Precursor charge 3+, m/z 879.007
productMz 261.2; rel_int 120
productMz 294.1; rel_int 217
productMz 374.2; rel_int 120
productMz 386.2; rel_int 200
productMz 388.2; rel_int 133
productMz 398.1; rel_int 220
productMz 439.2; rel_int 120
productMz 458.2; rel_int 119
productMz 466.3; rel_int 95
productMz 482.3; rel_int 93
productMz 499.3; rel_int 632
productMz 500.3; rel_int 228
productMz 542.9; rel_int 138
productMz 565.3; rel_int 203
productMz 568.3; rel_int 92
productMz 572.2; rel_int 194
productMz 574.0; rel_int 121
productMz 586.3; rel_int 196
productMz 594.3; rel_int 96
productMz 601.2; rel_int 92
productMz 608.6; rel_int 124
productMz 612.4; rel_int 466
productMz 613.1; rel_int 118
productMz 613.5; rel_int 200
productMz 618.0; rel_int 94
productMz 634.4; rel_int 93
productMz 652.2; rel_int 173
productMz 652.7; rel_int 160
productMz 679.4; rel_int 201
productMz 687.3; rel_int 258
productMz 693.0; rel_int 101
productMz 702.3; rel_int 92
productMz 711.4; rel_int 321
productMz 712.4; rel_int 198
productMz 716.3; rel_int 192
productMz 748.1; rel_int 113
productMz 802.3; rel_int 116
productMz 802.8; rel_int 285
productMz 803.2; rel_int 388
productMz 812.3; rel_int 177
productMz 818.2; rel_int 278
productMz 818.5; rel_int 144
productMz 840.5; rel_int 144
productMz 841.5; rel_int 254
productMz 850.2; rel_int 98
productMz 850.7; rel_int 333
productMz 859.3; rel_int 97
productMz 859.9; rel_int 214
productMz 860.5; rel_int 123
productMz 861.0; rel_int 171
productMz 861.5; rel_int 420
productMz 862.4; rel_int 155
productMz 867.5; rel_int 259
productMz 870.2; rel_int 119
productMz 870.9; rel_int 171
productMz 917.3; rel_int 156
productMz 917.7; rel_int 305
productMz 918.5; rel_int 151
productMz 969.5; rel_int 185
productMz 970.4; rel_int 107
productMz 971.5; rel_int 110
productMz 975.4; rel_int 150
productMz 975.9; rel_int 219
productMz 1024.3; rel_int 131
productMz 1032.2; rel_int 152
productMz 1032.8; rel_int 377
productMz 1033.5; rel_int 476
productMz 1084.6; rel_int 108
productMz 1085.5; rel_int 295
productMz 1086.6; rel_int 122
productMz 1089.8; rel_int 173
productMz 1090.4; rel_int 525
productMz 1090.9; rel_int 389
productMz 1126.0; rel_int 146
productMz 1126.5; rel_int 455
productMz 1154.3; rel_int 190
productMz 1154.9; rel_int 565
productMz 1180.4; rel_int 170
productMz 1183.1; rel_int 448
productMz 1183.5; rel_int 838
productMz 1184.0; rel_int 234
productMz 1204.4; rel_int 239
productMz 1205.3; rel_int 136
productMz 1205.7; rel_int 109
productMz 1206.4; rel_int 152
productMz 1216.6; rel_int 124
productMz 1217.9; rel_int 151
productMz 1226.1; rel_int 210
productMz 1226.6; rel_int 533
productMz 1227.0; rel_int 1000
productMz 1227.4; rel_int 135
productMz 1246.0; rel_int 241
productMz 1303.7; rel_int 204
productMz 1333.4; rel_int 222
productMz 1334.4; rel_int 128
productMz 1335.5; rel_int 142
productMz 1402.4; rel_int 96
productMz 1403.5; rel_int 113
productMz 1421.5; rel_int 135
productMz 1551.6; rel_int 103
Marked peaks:
261.2 → y2
386.2 → b5
482.3 → y4-NH3
499.3 → y4
500.3 → y4 13C
542.9 → y9++
572.2 → b7
608.6 → y10++
612.4 → y5
687.3 → b8
711.4 → y6
802.3 → b9 or y14++
840.5 → y7
859.9 → y15++
917.3 → b10
917.7 → y16++
969.5 → y8
970.4 → y8 13C
1032.8 → y18++
1084.6 → y9
1154.3 → y21++
1204.4 → b13
1205.3 → b13 13C
1226.1 → y23++
1333.4 → b14
1334.4 → b14 13C
1551.6 → b16
Candidate sequences:
1) SPSGGADDDDDGDESMDEEVLTHNK (0.99)
Molecular formula: C102H155N29O51S
Calculated mass: 2634.0147 Da
Matched intensity: 26%
Backbone bonds with an ion: 17 of 24
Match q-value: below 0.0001
Protein: Acetyl-CoA carboxylase (AB1Y20_000719, A0AB34K683)
Precursor neutral mass: 2633.999 Da

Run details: Sample organism: Prymnesium parvum. The sample: strain: 12B1; material: lyophilized cell pellet; extract: tryptic peptides (urea/SDS lysate). Proteins were subjected to digestion with trypsin. Setup: Orbitrap Fusion, CID. The fragment scans are low resolution (about ±0.5 m/z).